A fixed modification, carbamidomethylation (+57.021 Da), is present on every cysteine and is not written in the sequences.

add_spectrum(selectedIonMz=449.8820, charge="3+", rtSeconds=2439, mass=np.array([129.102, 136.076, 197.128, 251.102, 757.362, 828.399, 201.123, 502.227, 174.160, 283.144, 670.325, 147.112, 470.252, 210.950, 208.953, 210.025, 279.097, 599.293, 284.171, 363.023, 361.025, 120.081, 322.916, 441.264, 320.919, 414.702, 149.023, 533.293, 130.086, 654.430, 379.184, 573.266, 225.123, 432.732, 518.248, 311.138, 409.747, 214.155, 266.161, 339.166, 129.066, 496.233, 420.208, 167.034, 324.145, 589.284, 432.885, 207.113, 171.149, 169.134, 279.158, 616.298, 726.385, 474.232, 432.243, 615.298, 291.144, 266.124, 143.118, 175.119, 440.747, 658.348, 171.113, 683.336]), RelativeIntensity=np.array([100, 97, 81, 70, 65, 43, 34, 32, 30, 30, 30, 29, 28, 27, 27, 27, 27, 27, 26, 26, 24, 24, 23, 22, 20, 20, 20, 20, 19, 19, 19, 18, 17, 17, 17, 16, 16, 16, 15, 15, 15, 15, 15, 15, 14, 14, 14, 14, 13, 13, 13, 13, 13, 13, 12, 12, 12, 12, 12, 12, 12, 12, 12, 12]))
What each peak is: y(1)-18 = 129.102, y(1)-17 = 130.086, imm. Y = 136.076, y(1) = 147.112, a(2) = 214.155, b(2)-17 = 225.123, y(2)-18 = 266.161, y(2) = 284.171, y(4)-18^2 = 291.144, b(3)-18 = 339.166, y(6)^2 = 379.184, y(7)^2 = 414.702, y(3) = 470.252, y(8)^2 = 496.233, b(4)-18 = 502.227, b(5)-18 = 573.266, y(4) = 599.293, y(5) = 670.325, y(6) = 757.362, y(7) = 828.399
Proposed peptide: QIDYASAEWHK
Chance of being right: 99%
Alternative assignments: -
Modifications: none
Chemical formula: C61H86N16O19
Calculated monoisotopic mass: 1346.6255 Da
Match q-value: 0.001
Residues whose order the peaks leave open: Q1-D3

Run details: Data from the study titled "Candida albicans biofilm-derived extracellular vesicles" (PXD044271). The sample material stems from Candida albicans. Proteomic identification of proteins carried by extracellular vesicles isolated from 48-h biofilms of Candida albicans, used to study the vesicles' roles in caspofungin tolerance, biofilm detachment and proteolytic activity. The deposited run covers vesicles from strain SC5314. Sample details: strain: SC5314; material: biofilm-derived extracellular vesicles; medium: RPMI 1640 with HEPES; time: 48 h biofilm growth. Enzymatic digestion was performed using trypsin. Instrument used: Q Exactive HF.